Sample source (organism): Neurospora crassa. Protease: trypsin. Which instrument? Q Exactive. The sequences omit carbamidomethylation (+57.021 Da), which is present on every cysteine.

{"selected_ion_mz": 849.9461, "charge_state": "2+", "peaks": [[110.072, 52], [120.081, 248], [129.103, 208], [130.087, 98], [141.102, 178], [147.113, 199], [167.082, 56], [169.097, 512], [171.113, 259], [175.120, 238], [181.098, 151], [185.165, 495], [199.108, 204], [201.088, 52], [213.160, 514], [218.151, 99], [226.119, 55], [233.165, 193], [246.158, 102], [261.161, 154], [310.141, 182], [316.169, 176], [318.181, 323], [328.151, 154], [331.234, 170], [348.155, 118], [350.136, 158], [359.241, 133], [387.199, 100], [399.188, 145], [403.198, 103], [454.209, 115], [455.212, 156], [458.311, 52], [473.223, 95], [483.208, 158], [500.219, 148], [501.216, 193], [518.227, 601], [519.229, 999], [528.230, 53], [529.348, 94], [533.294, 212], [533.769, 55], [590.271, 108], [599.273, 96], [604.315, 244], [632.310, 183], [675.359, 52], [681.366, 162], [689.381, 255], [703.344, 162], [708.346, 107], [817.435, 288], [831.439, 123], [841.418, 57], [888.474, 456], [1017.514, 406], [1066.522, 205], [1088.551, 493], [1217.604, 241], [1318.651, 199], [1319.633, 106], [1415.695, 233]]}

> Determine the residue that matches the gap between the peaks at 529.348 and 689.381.
Difference 160.033, in line with cysteine (C) with carbamidomethylation (residue mass 160.031).

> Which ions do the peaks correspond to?
y1 +R	175.120
y2 +A	246.158
y3 +L	359.241
y4 +V	458.311
y5 +A	529.348
y6 +C	689.381
y7 +Q	817.435
y8 +A	888.474
y9 +E	1017.514
y10 +A	1088.551
y11 +E	1217.604
y12 +T	1318.651
y13 +P	1415.695
y13 2+	708.346
b2 +IV	213.160
a2	185.165
parent-NH3 2+	841.418
int(PTE-H2O)	310.141
int(PTE)	328.151
int(APTE)	399.188
int(PTEAE)	528.230
int(PTEAEA)	599.273

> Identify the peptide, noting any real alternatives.
* IVAPTEAEAQCAVLAR (99%)

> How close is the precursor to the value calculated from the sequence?
The error is +0.3 ppm relative to the theoretical m/z of 849.9458.

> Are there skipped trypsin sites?
It has none.

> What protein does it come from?
Flap endonuclease 1 (dnr-8, A7UW97), residues 153 to 168.